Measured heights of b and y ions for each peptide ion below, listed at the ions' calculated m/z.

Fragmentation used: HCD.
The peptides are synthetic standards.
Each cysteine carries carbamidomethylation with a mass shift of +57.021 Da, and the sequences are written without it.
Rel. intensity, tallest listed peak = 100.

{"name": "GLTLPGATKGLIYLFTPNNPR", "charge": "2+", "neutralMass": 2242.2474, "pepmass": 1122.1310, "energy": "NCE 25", "ions": [[272.160, 29, "b3"], [385.245, 9, "b4"], [597.310, 23, "y5"], [610.356, 6, "b7"], [698.358, 17, "y6"], [839.499, 9, "b9"], [845.426, 16, "y7"], [930.012, 100, "y17++"], [958.510, 12, "y8"], [986.549, 15, "b19++"], [986.554, 15, "y18++"], [1009.604, 12, "b11"], [1037.078, 11, "y19++"], [1093.620, 6, "y20++"], [1234.658, 6, "y10"], [1285.751, 6, "b13"], [1398.836, 6, "b14"], [1404.763, 26, "y12"], [1532.858, 6, "y13"], [1633.906, 7, "y14"], [1646.952, 9, "b16"], [1859.017, 21, "y17"]]}

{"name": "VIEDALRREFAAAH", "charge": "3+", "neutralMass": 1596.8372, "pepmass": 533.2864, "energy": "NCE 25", "ions": [[156.077, 70, "y1"], [213.160, 9, "b2"], [227.114, 3, "y2"], [298.151, 1, "y3"], [342.202, 1, "b3"], [369.188, 1, "y4"], [401.204, 1, "y7++"], [457.229, 2, "b4"], [477.280, 3, "b8++"], [516.257, 2, "y5"], [541.801, 5, "b9++"], [571.315, 16, "y10++"], [628.828, 5, "y11++"], [645.299, 1, "y6"], [650.854, 1, "b11++"], [686.373, 11, "b12++"], [693.350, 25, "y12++"], [721.891, 100, "b13++"], [749.892, 10, "y13++"]]}

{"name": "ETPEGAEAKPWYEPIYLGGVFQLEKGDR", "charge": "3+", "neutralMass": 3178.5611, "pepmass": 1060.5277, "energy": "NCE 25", "ions": [[159.092, 2, "immonium W"], [175.119, 23, "y1"], [231.098, 15, "b2"], [290.146, 2, "y2"], [328.150, 2, "b3"], [347.167, 17, "y3"], [423.227, 3, "y7++"], [457.193, 4, "b4"], [475.262, 22, "y4"], [496.762, 16, "y8++"], [514.214, 4, "b5"], [546.296, 7, "y9++"], [574.807, 18, "y10++"], [585.251, 12, "b6"], [603.317, 27, "y11++"], [604.305, 17, "y5"], [659.859, 23, "y12++"], [680.314, 3, "b12++"], [714.294, 12, "b7"], [717.389, 16, "y6"], [741.391, 38, "y13++"], [744.836, 6, "b13++"], [785.331, 19, "b8"], [793.362, 14, "b14++"], [797.933, 1, "y14++"], [845.448, 18, "y7"], [846.459, 68, "y15++"], [849.904, 12, "b15++"], [910.981, 7, "y16++"], [913.426, 11, "b9"], [931.436, 11, "b16++"], [987.978, 4, "b17++"], [992.512, 56, "y17++"], [992.516, 56, "y8"], [1010.479, 2, "b10"], [1016.489, 4, "b18++"], [1044.999, 2, "b19++"], [1085.552, 5, "y18++"], [1091.584, 8, "y9"], [1094.533, 2, "b20++"], [1134.078, 75, "y19++"], [1148.606, 28, "y10"], [1196.558, 3, "b11"], [1198.126, 18, "y20++"], [1205.627, 100, "y11"], [1233.644, 14, "y21++"], [1298.166, 9, "y22++"], [1318.711, 37, "y12"], [1333.684, 5, "y23++"], [1359.622, 5, "b12"], [1362.195, 14, "y24++"], [1426.716, 3, "y25++"], [1445.719, 1, "b26++"], [1475.243, 18, "y26++"], [1481.775, 26, "y13"], [1488.664, 20, "b13"], [1503.232, 2, "b27++"], [1594.859, 3, "y14"], [1691.911, 14, "y15"], [1698.801, 6, "b15"], [1861.864, 2, "b16"]]}

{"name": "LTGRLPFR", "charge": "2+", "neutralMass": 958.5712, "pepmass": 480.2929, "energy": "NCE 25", "ions": [[175.119, 55, "y1"], [215.139, 57, "b2"], [373.227, 6, "y6++"], [419.240, 12, "y3"], [428.262, 14, "b4"], [532.324, 26, "y4"], [541.346, 6, "b5"], [745.447, 100, "y6"], [785.467, 54, "b7"]]}

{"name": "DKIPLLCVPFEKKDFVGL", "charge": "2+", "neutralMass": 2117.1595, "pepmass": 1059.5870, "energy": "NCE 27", "ions": [[244.129, 18, "b2"], [357.213, 25, "b3"], [454.266, 2, "b4"], [567.350, 8, "b5"], [678.382, 5, "y6"], [680.434, 9, "b6"], [776.416, 3, "y13++"], [784.947, 2, "b13++"], [806.477, 4, "y7"], [840.465, 5, "b7"], [842.461, 5, "b14++"], [881.484, 100, "y15++"], [915.995, 13, "b15++"], [935.520, 2, "y8"], [938.026, 12, "y16++"], [939.533, 18, "b8"], [965.529, 38, "b16++"], [994.040, 10, "b17++"], [1002.074, 9, "y17++"], [1179.641, 33, "y10"], [1278.709, 5, "y11"], [1438.740, 5, "y12"]]}

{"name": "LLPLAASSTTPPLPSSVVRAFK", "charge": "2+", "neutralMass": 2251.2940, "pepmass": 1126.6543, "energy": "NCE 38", "ions": [[147.113, 4, "y1"], [227.175, 13, "b2"], [294.181, 3, "y2"], [324.228, 15, "b3"], [437.312, 3, "b4"], [508.349, 6, "b5"], [521.319, 5, "y4"], [579.386, 5, "b6"], [620.388, 4, "y5"], [649.385, 16, "y12++"], [806.488, 2, "y7"], [990.573, 35, "y9"], [1013.570, 3, "y20++"], [1103.657, 3, "y10"], [1200.710, 13, "y11"], [1297.763, 100, "y12"], [1398.810, 15, "y13"], [1499.858, 14, "y14"], [1586.890, 10, "y15"], [1673.922, 14, "y16"], [1744.959, 9, "y17"], [1815.996, 4, "y18"]]}

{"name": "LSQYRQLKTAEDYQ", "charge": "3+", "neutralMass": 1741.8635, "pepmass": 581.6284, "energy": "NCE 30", "ions": [[147.076, 89, "y1"], [201.123, 8, "b2"], [310.140, 13, "y2"], [329.182, 3, "b3"], [425.167, 1, "y3"], [492.245, 1, "b4"], [509.296, 3, "b8++"], [559.819, 9, "b9++"], [595.338, 7, "b10++"], [626.320, 1, "y10++"], [648.346, 7, "b5"], [659.859, 13, "b11++"], [707.852, 2, "y11++"], [717.373, 100, "b12++"], [771.881, 5, "y12++"], [776.405, 15, "b6"], [798.904, 20, "b13++"], [815.397, 9, "y13++"], [889.489, 28, "b7"], [1017.584, 8, "b8"], [1118.632, 1, "b9"], [1251.633, 1, "y10"]]}

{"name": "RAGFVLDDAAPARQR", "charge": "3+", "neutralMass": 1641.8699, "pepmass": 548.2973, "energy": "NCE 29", "ions": [[175.119, 6, "y1"], [228.146, 1, "b2"], [303.178, 1, "y2"], [314.188, 9, "y5++"], [322.698, 1, "b6++"], [349.706, 3, "y6++"], [380.211, 2, "b7++"], [385.225, 100, "y7++"], [432.235, 2, "b4"], [437.725, 4, "b8++"], [442.738, 49, "y8++"], [473.243, 3, "b9++"], [500.252, 1, "y9++"], [508.762, 1, "b10++"], [531.304, 8, "b5"], [556.794, 2, "y10++"], [557.288, 1, "b11++"], [606.328, 1, "y11++"], [627.369, 8, "y5"], [644.388, 3, "b6"], [670.857, 3, "b13++"], [679.862, 1, "y12++"], [698.406, 1, "y6"], [708.373, 3, "y13++"], [734.886, 4, "b14++"], [743.892, 13, "y14++"], [759.415, 18, "b7"], [874.442, 31, "b8"], [945.479, 5, "b9"], [1016.516, 3, "b10"]]}

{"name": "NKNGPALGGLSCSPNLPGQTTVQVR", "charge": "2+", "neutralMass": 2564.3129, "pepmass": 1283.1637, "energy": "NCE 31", "ions": [[175.119, 17, "y1"], [243.145, 6, "b2"], [274.187, 6, "y2"], [357.188, 7, "b3"], [402.246, 13, "y3"], [414.210, 2, "b4"], [501.314, 5, "y4"], [582.299, 2, "b6"], [602.362, 7, "y5"], [695.383, 13, "b7"], [703.410, 12, "y6"], [752.405, 4, "b8"], [809.426, 2, "b9"], [831.468, 2, "y7"], [888.490, 8, "y8"], [922.510, 6, "b10"], [985.543, 100, "y9"], [992.518, 2, "y19++"], [1009.543, 3, "b11"], [1076.563, 6, "y21++"], [1098.627, 9, "y10"], [1105.073, 9, "y22++"], [1162.095, 4, "y23++"], [1169.573, 4, "b12"], [1212.670, 3, "y11"], [1226.142, 5, "y24++"], [1256.605, 8, "b13"], [1309.722, 33, "y12"], [1353.658, 1, "b14"], [1396.754, 13, "y13"], [1467.701, 3, "b15"], [1556.785, 7, "y14"], [1580.785, 10, "b16"], [1643.817, 17, "y15"], [1756.901, 4, "y16"], [1870.944, 18, "y18"], [1984.028, 3, "y19"]]}

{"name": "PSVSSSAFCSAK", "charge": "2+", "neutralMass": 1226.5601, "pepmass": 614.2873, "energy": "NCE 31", "ions": [[147.113, 10, "y1"], [185.092, 67, "b2"], [218.150, 5, "y2"], [284.160, 21, "b3"], [305.182, 9, "y3"], [371.193, 14, "b4"], [458.225, 3, "b5"], [465.213, 15, "y4"], [522.245, 2, "y10++"], [545.257, 2, "b6"], [612.281, 15, "y5"], [616.294, 3, "b7"], [683.318, 14, "y6"], [763.362, 2, "b8"], [770.350, 26, "y7"], [857.382, 37, "y8"], [944.414, 100, "y9"], [1043.483, 51, "y10"], [1130.515, 52, "y11"]]}